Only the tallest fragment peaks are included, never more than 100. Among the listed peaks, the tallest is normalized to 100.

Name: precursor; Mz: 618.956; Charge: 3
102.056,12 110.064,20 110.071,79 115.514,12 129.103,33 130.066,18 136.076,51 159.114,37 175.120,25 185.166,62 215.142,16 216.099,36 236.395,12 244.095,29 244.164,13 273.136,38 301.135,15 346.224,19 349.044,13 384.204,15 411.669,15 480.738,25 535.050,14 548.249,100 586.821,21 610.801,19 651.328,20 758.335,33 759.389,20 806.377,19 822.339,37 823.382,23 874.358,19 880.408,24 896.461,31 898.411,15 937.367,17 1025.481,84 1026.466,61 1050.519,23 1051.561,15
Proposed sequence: NEVFHMHHSETAM(ox)LR (prob. 0.85)
Mods: oxidation on M13 | Monoisotopic mass: 1853.8301 Da | Share of listed intensity explained: 26% | Bond coverage: 4 of 14 | Source protein: Glycine dehydrogenase (decarboxylating), mitochondrial (GCV2, P49095) | Residues: 541-555 | Species: Saccharomyces cerevisiae | Order not fixed by the main ion series: N1-E2, V3-M6, H8-L14
Marked peaks: 102.056 E immonium, 110.071 H immonium, 175.120 y1, 216.099 a2, 244.095 b2, 384.204 internal-VFH, 480.738 y8 2+, 758.335 b6, 806.377 y13 2+, 896.461 y8-CH4SO

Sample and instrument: The sample material stems from Saccharomyces cerevisiae. The sample: material: mitochondria; genotype: fmp40 deletion; method: Orbitrap Exploris 480, DDA positive mode. The sample was digested using trypsin. Fragmented by HCD.